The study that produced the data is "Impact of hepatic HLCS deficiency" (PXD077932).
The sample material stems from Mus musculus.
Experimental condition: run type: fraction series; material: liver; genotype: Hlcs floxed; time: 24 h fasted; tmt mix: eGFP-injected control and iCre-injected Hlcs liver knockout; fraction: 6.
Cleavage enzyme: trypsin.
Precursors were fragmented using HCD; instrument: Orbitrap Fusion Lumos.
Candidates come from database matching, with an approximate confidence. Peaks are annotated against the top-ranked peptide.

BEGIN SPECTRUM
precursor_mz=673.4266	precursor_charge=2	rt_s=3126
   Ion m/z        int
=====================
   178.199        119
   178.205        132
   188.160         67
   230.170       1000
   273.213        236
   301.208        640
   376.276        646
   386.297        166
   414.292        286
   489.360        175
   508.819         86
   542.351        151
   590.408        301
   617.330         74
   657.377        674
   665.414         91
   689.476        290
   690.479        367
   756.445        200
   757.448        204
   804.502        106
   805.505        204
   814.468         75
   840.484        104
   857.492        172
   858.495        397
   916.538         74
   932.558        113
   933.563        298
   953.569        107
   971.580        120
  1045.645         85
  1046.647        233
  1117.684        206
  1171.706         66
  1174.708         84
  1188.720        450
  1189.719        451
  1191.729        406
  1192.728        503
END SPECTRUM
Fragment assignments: cleaved tag (230.170); a1 (273.213); b1 (301.208); y1 (376.276); a2 (386.297); b2 (414.292); y2 (489.360); b3 (542.351); y3 (590.408); b4 (657.377); y4 (689.476); b5 (756.445); y5 (804.502); b6 (857.492); y6 (932.558); y7 (1045.645)
Interpretation: [TMT6plex]-AIQDVTIK[TMT6plex] 99%
Elemental formula: C55[13C]8H110N12[15N]2O17 | Calculated mass: 1344.8382 Da | Error: +0.3 ppm | Explained intensity: 52% | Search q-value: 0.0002 | Protein: RING finger protein 214 (Rnf214, Q8BFU3) | Neutral mass: 1344.839 Da | Order not shown by the fragments: none